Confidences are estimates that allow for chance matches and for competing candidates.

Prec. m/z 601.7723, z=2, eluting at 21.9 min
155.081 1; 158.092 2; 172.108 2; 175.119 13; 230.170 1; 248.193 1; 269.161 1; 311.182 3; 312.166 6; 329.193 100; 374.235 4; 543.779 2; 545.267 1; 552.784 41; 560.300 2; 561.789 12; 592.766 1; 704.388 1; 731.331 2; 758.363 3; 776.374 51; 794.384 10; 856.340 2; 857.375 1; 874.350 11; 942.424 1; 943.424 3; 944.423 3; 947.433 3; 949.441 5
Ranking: {"(+304.21)-S(+79.97)GETDPGR": 0.99}
Chemical formula: C39[13C]7H77N12[15N]2O21P
Calculated monoisotopic mass: 1201.5301 Da
Explained intensity: 81%
Bonds covered: 4 of 7
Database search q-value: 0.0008
Observed mass: 1201.530 Da
Residues whose order the peaks leave open: G2-E3, T4-D5, P6-G7
Fragment ions: y1 = 175.119; y3 = 329.193; y5 = 545.267; y7 = 731.331; b5 = 874.350; y1-NH3 = 158.092; y3-H2O = 311.182; y3-NH3 = 312.166; b3-H3PO4 = 560.300; b5-H3PO4 = 776.374; b5-H2O = 856.340; p-H3PO4++ = 552.784; p-H2O++ = 592.766; int PG = 155.081

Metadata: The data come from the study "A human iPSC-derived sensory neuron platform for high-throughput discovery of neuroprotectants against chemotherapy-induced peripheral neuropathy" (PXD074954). Species: Homo sapiens. Conditions of this sample: run type: fraction series; extract: Fe-NTA phosphopeptide enrichment; fraction: 5. The digestion used trypsin. Which instrument and fragmentation? Orbitrap Ascend and HCD.